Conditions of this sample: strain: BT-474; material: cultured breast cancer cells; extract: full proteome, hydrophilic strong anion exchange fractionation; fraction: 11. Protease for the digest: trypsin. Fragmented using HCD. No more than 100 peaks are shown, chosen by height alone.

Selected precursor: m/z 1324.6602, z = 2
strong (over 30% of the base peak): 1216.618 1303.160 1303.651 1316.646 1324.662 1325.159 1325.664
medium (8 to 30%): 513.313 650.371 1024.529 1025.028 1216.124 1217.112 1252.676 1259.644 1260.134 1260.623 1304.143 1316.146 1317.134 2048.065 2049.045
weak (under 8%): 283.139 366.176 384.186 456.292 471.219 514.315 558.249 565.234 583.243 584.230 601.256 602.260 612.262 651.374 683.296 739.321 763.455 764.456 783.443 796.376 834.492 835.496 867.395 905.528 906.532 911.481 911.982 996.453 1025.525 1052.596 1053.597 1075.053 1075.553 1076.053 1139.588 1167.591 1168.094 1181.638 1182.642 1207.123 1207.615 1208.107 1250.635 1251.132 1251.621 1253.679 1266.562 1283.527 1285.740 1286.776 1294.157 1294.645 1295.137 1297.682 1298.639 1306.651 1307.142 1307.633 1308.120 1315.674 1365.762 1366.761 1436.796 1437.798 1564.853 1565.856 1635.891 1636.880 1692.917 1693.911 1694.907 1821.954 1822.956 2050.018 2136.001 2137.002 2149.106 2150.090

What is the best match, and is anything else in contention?
[Carbamyl]-SSPGQTPEEGAQALAEFAALHGPALR [99%]

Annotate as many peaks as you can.
* 456.29 = y4
* 513.31 = y5
* 650.37 = y6
* 763.46 = y7
* 834.49 = y8
* 905.53 = y9
* 1052.60 = y10
* 1181.64 = y11
* 1252.68 = y12
* 1365.76 = y13
* 1436.80 = y14
* 1564.85 = y15
* 1635.89 = y16
* 1692.92 = y17
* 1821.95 = y18
* 911.48 = y18(2+)
* 2048.07 = y20
* 1024.53 = y20(2+)
* 2149.11 = y21
* 1075.05 = y21(2+)
* 1167.59 = y23(2+)
* 1216.12 = y24(2+)
* 1259.64 = y25(2+)
* 601.26 = b6
* 2136.00 = b21
* 1207.12 = y24-H2O(2+)
* 1207.62 = y24-NH3(2+)
* 1250.64 = y25-H2O(2+)
* 583.24 = b6-H2O
* 584.23 = b6-NH3
* 1316.15 = p-NH3(2+)
* 283.14 = int PGQ
* 384.19 = int PGQT
* 612.26 = int PEEGAQ
* 514.32 = y5 iso1
* 602.26 = b6 iso1
* 651.37 = y6 iso1
* 764.46 = y7 iso1
* 835.50 = y8 iso1
* 906.53 = y9 iso1
* 911.98 = y18(2+) iso1
* 1025.03 = y20(2+) iso1
* 1025.53 = y20(2+) iso2
* 1053.60 = y10 iso1
* 1075.55 = y21(2+) iso1
* 1076.05 = y21(2+) iso2
* 1168.09 = y23(2+) iso1
* 1182.64 = y11 iso1
* 1208.11 = y24-NH3(2+) iso1
* 1216.62 = y24(2+) iso1
* 1217.11 = y24(2+) iso2
* 1251.13 = y25-H2O(2+) iso1
* 1253.68 = y12 iso1
* 1316.65 = p-NH3(2+) iso1
* 1366.76 = y13 iso1
* 1437.80 = y14 iso1
* 1565.86 = y15 iso1
* 1693.91 = y17 iso1
* 1694.91 = y17 iso2
* 1822.96 = y18 iso1
* 2137.00 = b21 iso1

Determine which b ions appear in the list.
b6 and b21.

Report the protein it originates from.
Tubulin--tyrosine ligase-like protein 12 (TTLL12, Q14166), residues 15 to 40.